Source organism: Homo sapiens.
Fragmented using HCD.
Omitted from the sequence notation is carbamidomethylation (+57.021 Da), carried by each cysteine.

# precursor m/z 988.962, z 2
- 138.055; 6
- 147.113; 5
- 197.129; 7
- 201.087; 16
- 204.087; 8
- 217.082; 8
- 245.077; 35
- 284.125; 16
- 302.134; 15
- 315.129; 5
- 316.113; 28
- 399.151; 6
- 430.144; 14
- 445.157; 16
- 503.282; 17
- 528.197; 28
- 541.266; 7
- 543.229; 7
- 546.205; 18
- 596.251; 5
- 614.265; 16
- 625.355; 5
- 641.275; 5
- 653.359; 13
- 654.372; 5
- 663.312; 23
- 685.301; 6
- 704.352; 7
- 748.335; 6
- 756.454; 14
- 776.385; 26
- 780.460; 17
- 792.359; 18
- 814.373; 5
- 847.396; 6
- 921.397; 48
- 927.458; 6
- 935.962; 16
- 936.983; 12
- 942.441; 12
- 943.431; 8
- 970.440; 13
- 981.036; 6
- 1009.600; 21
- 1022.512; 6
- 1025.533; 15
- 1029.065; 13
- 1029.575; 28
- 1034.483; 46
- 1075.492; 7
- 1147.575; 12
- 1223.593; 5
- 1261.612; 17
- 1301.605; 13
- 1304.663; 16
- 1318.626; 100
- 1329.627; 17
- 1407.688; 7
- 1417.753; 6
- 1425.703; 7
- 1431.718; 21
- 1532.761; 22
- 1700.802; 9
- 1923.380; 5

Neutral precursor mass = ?
Mass (neutral) 1975.909 Da, computed as (m/z − 1.00728) × 2.

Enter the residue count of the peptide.
18 residues long.

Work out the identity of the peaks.
147.11  y1+ +K
503.28  y5+
663.31  y6+ +C
792.36  y7+ +E
921.40  y8+ +E
1034.48  y9+ +I
1147.58  y10+ +L
1261.61  y11+ +N
1318.63  y12+ +G
1431.72  y13+ +I
1532.76  y14+ +T
245.08  b2+ +DE
316.11  b3+ +A
445.16  b4+ +E
546.21  b5+ +T
943.43  b9+
1301.61  y12-NH3+
528.20  b5-H2O+
641.28  b6-H2O+
217.08  a2+
201.09  internal EA
284.13  internal AET-H2O
302.13  internal AET

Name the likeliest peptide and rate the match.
{"DEAETIGNLIEECGGLEK": "99%"}

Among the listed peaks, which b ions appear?
b2, b3, b4, b5 and b9.

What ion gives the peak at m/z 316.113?
You are looking at b3+ at m/z 316.113, which corresponds to the first 3 residues (DEA), charge 1+.